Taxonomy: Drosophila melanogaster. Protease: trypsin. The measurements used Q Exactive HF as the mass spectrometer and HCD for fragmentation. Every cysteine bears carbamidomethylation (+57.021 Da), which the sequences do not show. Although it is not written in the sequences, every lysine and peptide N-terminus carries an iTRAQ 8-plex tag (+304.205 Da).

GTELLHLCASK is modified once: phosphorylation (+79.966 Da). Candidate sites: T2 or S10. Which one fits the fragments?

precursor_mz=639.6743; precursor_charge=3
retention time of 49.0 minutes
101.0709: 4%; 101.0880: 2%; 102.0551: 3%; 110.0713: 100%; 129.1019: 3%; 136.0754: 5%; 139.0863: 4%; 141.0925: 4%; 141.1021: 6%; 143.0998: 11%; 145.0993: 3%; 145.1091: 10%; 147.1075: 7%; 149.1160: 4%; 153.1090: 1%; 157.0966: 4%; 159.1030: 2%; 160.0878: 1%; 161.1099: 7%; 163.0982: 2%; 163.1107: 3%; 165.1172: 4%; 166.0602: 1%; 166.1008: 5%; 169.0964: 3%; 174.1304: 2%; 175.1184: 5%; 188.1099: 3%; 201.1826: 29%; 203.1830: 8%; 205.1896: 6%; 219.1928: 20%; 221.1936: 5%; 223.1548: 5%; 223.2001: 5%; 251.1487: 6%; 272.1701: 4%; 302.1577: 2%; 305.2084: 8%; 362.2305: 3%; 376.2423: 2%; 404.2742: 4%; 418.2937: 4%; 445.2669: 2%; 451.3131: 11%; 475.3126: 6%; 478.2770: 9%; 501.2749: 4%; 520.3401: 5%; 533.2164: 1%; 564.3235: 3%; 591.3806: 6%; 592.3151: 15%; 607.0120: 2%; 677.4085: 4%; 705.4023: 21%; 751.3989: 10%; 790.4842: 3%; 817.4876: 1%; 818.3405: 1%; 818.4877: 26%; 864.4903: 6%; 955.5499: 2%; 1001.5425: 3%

When tested against b(3) at 592.3151, b(4) at 705.4023 and b(5) at 818.4877, the placement at S10 holds and the placement at T2 does not. The modification lies on S10, hence GTELLHLCAS(ph)K.

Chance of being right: 0.99
Peak identities:
mz,ion
110.0713,imm. H
818.4877,b(5)
705.4023,b(4)
592.3151,b(3)
451.3131,y(1)
751.3989,y(4)-98
478.2770,b(6)(2+)
305.2084,cleaved tag
864.4903,y(5)-98
591.3806,y(3)-98
251.1487,int. LH
520.3401,y(2)-98
223.1548,int. LH-28
501.2749,y(6)-98(2+)
677.4085,a(4)
564.3235,a(3)
362.2305,b(1)
1001.5425,y(6)-98
102.0551,imm. E
607.0120,p-98(3+)
955.5499,b(6)
445.2669,b(2)-18